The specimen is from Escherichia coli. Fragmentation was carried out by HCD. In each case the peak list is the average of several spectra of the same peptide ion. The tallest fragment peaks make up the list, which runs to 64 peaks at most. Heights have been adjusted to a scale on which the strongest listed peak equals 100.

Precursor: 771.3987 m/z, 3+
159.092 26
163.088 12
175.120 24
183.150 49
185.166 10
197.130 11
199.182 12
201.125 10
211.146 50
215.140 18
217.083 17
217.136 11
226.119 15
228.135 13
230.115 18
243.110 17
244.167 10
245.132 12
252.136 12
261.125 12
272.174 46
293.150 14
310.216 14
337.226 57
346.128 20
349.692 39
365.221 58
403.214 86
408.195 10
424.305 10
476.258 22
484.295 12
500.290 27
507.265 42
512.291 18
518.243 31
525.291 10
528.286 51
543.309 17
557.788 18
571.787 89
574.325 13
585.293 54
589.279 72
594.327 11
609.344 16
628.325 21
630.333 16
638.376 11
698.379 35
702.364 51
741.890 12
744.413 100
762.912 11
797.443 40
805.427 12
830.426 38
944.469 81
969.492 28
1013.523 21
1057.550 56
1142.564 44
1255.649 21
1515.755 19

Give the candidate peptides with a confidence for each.
SRGFHLVTDEILNQLADMPR (confidence 99%)

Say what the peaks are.
175.120 y1; 272.174 y2; 403.214 y3; 518.243 y4; 589.279 y5; 702.364 y6; 830.426 y7; 944.469 y8; 1057.550 y9; 1515.755 y13; 585.293 b5; 293.150 b5^2; 698.379 b6; 349.692 b6^2; 797.443 b7; 1013.523 b9; 507.265 b9^2; 1142.564 b10; 571.787 b10^2; 1255.649 b11; 628.325 b11^2; 741.890 b13^2; 201.125 internal VT; 217.083 internal TD; 228.135 internal LN; 243.110 internal NQ; 346.128 internal TDE

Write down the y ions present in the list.
y1, y2, y3, y4, y5, y6, y7, y8, y9 and y13.

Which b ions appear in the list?
b5, b6, b7, b9, b10, b11 and b13.

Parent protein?
UPF0047 protein YjbQ (yjbQ, P0AF48), residues 13 to 32.

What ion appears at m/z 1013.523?
Assignment for m/z 1013.523: b9, i.e. the first 9 residues (SRGFHLVTD), charge 1+.